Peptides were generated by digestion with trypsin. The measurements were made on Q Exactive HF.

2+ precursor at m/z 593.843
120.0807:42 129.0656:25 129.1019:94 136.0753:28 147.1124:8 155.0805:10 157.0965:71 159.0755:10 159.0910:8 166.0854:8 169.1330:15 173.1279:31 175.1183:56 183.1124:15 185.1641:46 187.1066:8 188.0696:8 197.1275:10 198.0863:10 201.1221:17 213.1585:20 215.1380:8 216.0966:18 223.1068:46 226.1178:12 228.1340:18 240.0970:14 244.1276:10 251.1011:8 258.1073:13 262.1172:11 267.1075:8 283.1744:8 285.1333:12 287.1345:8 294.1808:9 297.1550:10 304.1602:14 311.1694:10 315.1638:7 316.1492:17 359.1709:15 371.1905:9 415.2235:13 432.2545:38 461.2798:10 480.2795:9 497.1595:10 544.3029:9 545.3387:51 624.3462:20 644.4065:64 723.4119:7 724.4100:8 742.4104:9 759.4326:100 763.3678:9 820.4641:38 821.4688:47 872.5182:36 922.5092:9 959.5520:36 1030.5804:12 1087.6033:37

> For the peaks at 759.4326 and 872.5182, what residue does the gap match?
The gap amounts to 113.0856; the matching residue is leucine or isoleucine (L/I) at residue mass 113.0841.

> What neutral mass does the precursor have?
1185.671 Da, calculated as (m/z − 1.00728) × 2.

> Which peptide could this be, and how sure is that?
VGASLDVIKER - very high, 99%

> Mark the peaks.
  129.07 int(GA)
  129.10 a2
  157.10 b2
  159.08 int(AS)
  173.13 int(SL-CO)
  175.12 y1
  183.11 int(SL-H2O)
  185.16 int(VI-CO)
  198.09 int(GAS-H2O)
  201.12 int(SL)
  213.16 int(VI)
  216.10 int(GAS)
  228.13 b3
  287.13 y2-NH3
  297.16 b4-H2O
  304.16 y2
  315.16 b4
  316.15 int(SLD)
  415.22 y3-NH3
  432.25 y3
  480.28 y8 2+
  544.30 y10 2+
  545.34 y4
  644.41 y5
  742.41 y6-NH3
  759.43 y6
  872.52 y7
  959.55 y8
  1030.58 y9
  1087.60 y10

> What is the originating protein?
60S ribosomal protein L24a (ABL_08350, A0A100IQU9, Aspergillus niger), residues 490 to 500; number of other genes with the same peptide: 10.